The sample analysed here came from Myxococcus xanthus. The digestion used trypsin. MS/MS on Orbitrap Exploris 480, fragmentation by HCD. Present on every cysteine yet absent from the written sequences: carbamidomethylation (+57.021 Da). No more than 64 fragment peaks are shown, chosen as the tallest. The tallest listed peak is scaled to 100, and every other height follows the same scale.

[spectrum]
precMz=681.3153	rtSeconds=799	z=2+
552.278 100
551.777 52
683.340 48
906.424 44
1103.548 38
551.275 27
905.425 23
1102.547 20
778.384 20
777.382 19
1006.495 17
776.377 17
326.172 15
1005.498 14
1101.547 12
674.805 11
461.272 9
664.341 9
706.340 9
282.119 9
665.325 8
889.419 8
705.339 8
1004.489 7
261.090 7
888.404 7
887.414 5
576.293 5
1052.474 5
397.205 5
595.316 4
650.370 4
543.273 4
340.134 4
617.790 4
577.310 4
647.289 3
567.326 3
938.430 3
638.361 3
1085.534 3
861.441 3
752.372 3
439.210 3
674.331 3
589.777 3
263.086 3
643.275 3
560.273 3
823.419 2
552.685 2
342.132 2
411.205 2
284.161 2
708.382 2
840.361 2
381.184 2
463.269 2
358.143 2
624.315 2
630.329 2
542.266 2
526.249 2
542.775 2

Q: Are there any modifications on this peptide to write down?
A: None to report.

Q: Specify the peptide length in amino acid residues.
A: The peptide has 13 residues.

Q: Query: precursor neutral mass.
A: A neutral mass of 1360.616 Da follows from (m/z − 1.00728) × 2.

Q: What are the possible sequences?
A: EMPVEAEDGGTVK - very strong, 99%

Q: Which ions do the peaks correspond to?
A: 461.27 -> y5; 576.29 -> y6; 705.34 -> y7; 776.38 -> y8; 905.43 -> y9; 1004.49 -> y10; 1101.55 -> y11; 551.28 -> y11++; 261.09 -> b2; 358.14 -> b3; 887.41 -> y9-H2O; 888.40 -> y9-NH3; 542.27 -> y11-H2O++; 340.13 -> b3-H2O; 326.17 -> internal PVE; 397.21 -> internal PVEA; 526.25 -> internal PVEAE

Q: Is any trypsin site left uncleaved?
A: No site was missed.

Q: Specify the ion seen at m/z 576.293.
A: The peak at m/z 576.293 is the ion y6, which here means the last 6 residues (DGGTVK), charge 1+.

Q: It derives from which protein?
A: Acetyl-CoA carboxylase biotin carboxyl carrier protein subunit (BHS09_27985, Q1A7N3), residues 38 to 50.